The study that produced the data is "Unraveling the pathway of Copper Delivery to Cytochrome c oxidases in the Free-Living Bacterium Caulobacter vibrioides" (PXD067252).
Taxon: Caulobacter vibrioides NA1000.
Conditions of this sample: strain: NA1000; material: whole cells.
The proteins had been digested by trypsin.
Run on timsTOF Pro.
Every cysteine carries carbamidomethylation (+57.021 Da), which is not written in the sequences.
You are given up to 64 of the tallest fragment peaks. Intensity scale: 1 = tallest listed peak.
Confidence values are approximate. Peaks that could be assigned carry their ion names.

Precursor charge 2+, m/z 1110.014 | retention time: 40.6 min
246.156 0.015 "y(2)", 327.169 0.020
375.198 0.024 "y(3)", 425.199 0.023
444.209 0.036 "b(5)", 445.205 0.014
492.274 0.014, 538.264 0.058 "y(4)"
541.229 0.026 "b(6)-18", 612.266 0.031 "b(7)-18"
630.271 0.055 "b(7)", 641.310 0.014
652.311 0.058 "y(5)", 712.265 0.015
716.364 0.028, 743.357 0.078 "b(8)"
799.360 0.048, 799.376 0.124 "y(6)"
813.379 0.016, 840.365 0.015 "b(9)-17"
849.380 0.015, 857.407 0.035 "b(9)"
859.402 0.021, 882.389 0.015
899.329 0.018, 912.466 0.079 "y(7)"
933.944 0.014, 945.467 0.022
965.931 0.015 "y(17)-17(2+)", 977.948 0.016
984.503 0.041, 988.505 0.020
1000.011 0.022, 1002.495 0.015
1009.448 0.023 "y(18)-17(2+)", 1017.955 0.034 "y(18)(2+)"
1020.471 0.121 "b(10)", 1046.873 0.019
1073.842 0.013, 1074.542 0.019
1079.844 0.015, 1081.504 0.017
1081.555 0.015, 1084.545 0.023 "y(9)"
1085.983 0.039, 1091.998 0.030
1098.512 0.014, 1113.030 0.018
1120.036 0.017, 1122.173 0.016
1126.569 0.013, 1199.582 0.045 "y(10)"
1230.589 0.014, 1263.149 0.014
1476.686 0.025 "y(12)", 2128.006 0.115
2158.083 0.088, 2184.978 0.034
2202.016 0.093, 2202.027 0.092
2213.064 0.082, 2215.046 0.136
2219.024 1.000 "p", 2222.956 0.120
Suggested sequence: ALSGDDAINYDTALFNYEAR
ID confidence: confident
Modified residues: none
Backbone bonds with an ion: 13 of 19
Stretches of unproven order: A1-L2, S3-D5, D6-A7, T12-A13, A19-R20